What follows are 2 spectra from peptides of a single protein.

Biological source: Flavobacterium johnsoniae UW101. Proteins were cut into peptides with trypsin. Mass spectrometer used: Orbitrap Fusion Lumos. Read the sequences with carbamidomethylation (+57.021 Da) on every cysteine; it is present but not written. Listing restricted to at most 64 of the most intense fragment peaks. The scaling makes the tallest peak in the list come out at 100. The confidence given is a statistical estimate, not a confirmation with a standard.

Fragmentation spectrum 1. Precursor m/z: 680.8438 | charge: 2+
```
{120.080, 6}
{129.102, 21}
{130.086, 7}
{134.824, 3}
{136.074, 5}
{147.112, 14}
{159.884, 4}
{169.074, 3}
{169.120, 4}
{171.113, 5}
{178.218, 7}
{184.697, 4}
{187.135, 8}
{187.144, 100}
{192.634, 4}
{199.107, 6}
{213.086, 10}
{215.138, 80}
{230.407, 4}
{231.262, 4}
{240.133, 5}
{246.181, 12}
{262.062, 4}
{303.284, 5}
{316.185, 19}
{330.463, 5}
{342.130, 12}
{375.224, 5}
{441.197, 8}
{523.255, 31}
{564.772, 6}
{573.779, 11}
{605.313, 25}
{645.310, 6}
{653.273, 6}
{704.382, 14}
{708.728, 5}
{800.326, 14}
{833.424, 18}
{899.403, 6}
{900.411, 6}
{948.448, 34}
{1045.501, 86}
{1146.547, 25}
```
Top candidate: TLTPDEVTEEVK, probability 99%
Matched peaks: 187.144 a2; 1045.501 y9; 215.138 b2; 948.448 y8; 523.255 y9^2+; 1146.547 y10; 605.313 y5; 129.102 y1-H2O; 316.185 b3; 833.424 y7; 147.112 y1; 704.382 y6; 342.130 int. PDE; 246.181 y2; 573.779 y10^2+; 213.086 int. PD; 441.197 int. PDEV; 130.086 y1-NH3; 564.772 y10-H2O^2+; 199.107 int. TP; 171.113 int. TP-CO; 375.224 y3

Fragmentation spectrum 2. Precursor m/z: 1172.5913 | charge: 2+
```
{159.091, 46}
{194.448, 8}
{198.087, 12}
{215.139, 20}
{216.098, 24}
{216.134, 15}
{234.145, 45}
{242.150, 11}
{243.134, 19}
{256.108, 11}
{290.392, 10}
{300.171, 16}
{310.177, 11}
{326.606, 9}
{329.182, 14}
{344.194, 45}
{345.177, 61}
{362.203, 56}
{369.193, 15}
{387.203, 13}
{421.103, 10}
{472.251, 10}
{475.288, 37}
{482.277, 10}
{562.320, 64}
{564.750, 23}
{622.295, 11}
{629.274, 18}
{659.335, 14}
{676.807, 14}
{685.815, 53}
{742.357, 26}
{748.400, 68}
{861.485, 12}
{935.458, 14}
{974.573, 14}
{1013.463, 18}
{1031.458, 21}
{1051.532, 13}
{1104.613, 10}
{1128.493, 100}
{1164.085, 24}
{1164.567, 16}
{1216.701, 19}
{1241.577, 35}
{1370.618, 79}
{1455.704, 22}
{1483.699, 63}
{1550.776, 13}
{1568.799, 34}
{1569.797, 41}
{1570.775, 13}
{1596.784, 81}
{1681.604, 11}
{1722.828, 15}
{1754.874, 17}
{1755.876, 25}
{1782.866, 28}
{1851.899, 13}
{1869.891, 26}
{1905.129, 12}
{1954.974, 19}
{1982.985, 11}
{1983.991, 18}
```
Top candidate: IENGQGREEDIELLWSIQSK, probability 99%
Matched peaks: 1128.493 b10; 1596.784 b14; 1370.618 b12; 748.400 y6; 562.320 y5; 1483.699 b13; 345.177 y3-NH3; 362.203 y3; 685.815 b12^2+; 159.091 imm(W); 234.145 y2; 344.194 y3-H2O; 1569.797 a14 iso1; 475.288 y4; 1241.577 b11; 1568.799 a14; 1782.866 b15; 1869.891 b16; 742.357 b13^2+; 1755.876 a15 iso1; 216.098 int. QS; 1164.085 parent-NH3^2+; 564.750 b10^2+; 1455.704 a13; 215.139 a2; 1216.701 y10; 243.134 b2; 1013.463 b9; 1983.991 b17 iso1; 1754.874 a15; 300.171 int. LW; 369.193 int. LWS-H2O; 216.134 y2-H2O; 935.458 b16^2+; 676.807 b12-H2O^2+; 329.182 a3; 974.573 y8; 387.203 int. LWS; 1851.899 b16-H2O; 1051.532 y18^2+; 861.485 y7; 198.087 int. QS-H2O; 242.150 int. IQ; 1982.985 b17

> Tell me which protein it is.
NADH-quinone oxidoreductase subunit F (nuoF, A5FKK2).

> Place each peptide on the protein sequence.
TLTPDEVTEEVK (36-47), IENGQGREEDIELLWSIQSK (375-394).

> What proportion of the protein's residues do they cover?
7% of the protein: 32 of 456 residues.